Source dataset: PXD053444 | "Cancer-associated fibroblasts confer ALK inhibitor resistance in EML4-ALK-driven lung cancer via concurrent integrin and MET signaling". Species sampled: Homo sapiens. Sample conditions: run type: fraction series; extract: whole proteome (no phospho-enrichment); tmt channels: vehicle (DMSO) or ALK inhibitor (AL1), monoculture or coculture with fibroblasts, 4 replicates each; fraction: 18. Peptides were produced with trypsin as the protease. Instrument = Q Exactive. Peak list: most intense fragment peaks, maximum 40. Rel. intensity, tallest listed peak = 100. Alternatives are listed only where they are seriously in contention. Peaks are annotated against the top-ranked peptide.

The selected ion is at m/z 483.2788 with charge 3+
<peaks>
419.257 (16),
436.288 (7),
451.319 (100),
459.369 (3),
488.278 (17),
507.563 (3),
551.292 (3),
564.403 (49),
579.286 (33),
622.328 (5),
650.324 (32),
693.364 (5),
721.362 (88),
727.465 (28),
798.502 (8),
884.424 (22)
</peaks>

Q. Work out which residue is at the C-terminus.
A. That is lysine (K).

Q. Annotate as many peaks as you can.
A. b_1 = 419.257 | y_1 = 451.319 | a_2 = 551.292 | y_2 = 564.403 | b_2 = 579.286 | a_3 = 622.328 | b_3 = 650.324 | a_4 = 693.364 | b_4 = 721.362 | y_3 = 727.465 | y_4 = 798.502 | b_5 = 884.424

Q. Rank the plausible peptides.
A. [TMTpro]-NC[Carbamidomethyl]AAYLK[TMTpro]
How sure: secure
Other candidates: nothing close

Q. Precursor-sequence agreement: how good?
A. Against the calculated m/z of 483.2789, the error is -0.3 ppm.

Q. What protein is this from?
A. Myosin-10 (MYH10, P35580), residues 822 to 828 (not unique: other genes encoding it, 3).